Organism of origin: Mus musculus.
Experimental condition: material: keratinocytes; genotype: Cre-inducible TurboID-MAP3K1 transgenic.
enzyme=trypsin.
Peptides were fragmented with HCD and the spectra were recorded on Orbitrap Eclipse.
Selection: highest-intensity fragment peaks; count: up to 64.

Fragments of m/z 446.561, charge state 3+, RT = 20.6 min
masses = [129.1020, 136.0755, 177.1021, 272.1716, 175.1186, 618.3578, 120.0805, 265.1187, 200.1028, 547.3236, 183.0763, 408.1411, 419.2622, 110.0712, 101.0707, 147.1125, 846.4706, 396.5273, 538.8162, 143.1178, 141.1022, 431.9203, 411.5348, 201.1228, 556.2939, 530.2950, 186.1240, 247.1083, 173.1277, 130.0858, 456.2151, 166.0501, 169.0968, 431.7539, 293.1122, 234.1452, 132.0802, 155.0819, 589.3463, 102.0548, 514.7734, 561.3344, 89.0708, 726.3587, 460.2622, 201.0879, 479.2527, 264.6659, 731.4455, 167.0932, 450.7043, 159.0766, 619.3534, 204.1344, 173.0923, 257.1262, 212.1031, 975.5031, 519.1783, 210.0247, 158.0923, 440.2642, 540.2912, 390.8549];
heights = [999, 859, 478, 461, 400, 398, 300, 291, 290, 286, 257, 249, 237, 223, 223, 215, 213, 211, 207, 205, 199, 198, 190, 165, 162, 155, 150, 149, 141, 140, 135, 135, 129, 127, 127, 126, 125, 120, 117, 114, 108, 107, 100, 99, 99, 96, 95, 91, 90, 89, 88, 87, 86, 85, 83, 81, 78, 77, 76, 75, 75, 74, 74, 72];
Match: AQYEDIAQK(cam)SK
ID confidence: good
Mods: carbamidomethylation on K9 | Formula: C57H92N16O21 | Monoisotopic mass: 1336.6623 Da | Bond coverage: 9 of 10 | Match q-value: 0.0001 | Neutral mass: 1336.661 Da | Residues whose order the peaks leave open: A1-Q2
Assigned peaks: 101.07 (imm(Q)), 102.05 (imm(E)), 129.10 (y1-H2O), 130.09 (y1-NH3), 136.08 (imm(Y)), 147.11 (y1), 183.08 (b2-NH3), 200.10 (b2), 234.15 (y2), 408.14 (int YED), 419.26 (y3), 479.25 (y8-H2O++), 530.30 (y4-NH3), 547.32 (y4), 618.36 (y5), 731.45 (y6), 846.47 (y7), 975.50 (y8)